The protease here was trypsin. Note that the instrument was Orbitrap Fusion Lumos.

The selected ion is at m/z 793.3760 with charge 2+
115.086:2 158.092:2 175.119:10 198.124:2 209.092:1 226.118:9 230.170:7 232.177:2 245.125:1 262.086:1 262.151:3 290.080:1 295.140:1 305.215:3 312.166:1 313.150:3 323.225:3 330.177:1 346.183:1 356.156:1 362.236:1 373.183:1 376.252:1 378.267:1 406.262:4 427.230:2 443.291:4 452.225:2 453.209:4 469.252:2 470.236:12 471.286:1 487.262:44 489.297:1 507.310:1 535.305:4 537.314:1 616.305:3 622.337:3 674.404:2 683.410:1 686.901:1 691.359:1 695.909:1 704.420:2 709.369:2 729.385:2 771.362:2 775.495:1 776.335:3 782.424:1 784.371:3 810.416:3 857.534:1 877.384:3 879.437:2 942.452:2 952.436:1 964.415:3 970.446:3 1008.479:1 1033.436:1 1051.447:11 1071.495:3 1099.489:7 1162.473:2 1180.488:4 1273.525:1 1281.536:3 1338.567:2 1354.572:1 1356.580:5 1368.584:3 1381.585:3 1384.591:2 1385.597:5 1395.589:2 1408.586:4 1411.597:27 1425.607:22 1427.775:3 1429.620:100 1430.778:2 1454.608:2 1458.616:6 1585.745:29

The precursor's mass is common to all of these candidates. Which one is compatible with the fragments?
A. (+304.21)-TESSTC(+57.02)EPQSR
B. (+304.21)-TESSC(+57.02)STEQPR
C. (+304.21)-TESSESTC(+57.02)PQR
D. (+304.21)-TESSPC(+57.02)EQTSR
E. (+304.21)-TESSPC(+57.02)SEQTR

Option A. Matching the b and y ions to the spectrum gives 16 for A, 9 for B, 9 for C, 10 for D and 9 for E.

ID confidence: very high, 99%
Ions assigned: {"y1-NH3": 158.09, "y1": 175.12, "y2-NH3": 245.13, "y2": 262.15, "internal-PQS-H2O": 295.14, "cleaved tag": 305.22, "internal-PQS": 313.15, "y3-NH3": 373.18, "a1": 378.27, "b1": 406.26, "y4-H2O": 469.25, "y4-NH3": 470.24, "y4": 487.26, "a2": 507.31, "b2": 535.31, "y5": 616.31, "b3": 622.34, "b4-H2O": 691.36, "b4": 709.37, "y6": 776.34, "a5": 782.42, "precursor-H2O++": 784.37, "b5": 810.42, "y7": 877.38, "a6": 942.45, "b6-H2O": 952.44, "y8": 964.42, "b6": 970.45, "y9-H2O": 1033.44, "y9": 1051.45, "a7": 1071.50, "b7": 1099.49, "y10-H2O": 1162.47, "y10": 1180.49, "precursor": 1585.75}